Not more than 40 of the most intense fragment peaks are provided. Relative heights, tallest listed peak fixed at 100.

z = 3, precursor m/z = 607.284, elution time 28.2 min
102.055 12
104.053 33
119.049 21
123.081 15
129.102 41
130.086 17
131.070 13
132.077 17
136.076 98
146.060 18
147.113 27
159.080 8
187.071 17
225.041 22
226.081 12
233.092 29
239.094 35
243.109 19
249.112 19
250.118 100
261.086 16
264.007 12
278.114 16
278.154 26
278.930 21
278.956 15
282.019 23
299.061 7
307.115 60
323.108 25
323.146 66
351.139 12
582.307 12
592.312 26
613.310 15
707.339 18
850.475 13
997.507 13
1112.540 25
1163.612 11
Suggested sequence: NYEGMIDNYKSQVMK (99%)
Mods: none
Chemical formula: C78H122N20O26S2
Monoisotopic mass: 1818.8281 Da
Backbone bonds with an ion: 8 of 14
Source protein: Outer dense fiber protein 2 (ODF2, Q5BJF6)
Species: Homo sapiens
Measured neutral mass: 1818.830 Da
Order taken from the database: N1-Y2, G4-M5, N8-K10, S11-V13
Labelled peaks:
imm(E): 102.055
imm(M): 104.053
y1-H2O: 129.102
y1-NH3: 130.086
imm(Y): 136.076
y1: 147.113
int EG: 187.071
a2: 250.118
b2-NH3: 261.086
b2: 278.114
y2: 278.154
y5: 592.312
y10^2: 613.310
y12^2: 707.339
y8: 997.507
y9: 1112.540

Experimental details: The sample analysed here came from Homo sapiens. Recorded for this sample: material: ejaculated spermatozoa. Enzyme: trypsin. The data were collected using HCD fragmentation.